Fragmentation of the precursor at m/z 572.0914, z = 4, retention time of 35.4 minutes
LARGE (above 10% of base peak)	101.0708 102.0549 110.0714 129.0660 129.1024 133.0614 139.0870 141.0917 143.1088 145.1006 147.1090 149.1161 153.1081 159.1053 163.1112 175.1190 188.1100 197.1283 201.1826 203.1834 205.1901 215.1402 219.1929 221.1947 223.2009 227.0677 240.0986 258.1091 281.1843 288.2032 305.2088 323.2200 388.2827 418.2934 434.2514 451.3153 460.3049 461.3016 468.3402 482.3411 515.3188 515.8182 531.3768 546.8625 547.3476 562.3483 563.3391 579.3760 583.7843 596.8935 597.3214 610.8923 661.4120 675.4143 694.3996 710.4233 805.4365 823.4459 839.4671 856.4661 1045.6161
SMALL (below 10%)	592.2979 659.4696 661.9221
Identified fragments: 482.3411 b3++ | 418.2934 b1+ | 451.3153 y1+ | 675.4143 b6++ | 305.2088 intact tag | 102.0549 imm E | 546.8625 b4++ | 562.3483 y2-NH3+ | 610.8923 b5++ | 531.3768 b2+ | 101.0708 imm Q | 694.3996 y3+ | 579.3760 y2+ | 597.3214 y7++ | 823.4459 y4+ | 805.4365 y4-H2O+
Likeliest peptide: [+304.2054]-LLK[+304.2054]EQEIEDQK[+304.2054] (0.99)
PTMs: an iTRAQ 8-plex tag on the N-terminus, an iTRAQ 8-plex tag on K3 and an iTRAQ 8-plex tag on K11; Elemental formula: C80[13C]21H173N24[15N]3O31; Error: -1.8 ppm; Bond coverage: 10 of 10; Neutral mass: 2284.336 Da

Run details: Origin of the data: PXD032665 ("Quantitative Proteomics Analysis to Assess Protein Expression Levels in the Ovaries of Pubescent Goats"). Source species: Capra hircus. Sample details: strain: Anhui white goat; material: ovary; itraq mix: prepubertal and pubertal ovaries. The digesting enzyme was trypsin. Analysis was carried out on Q Exactive HF.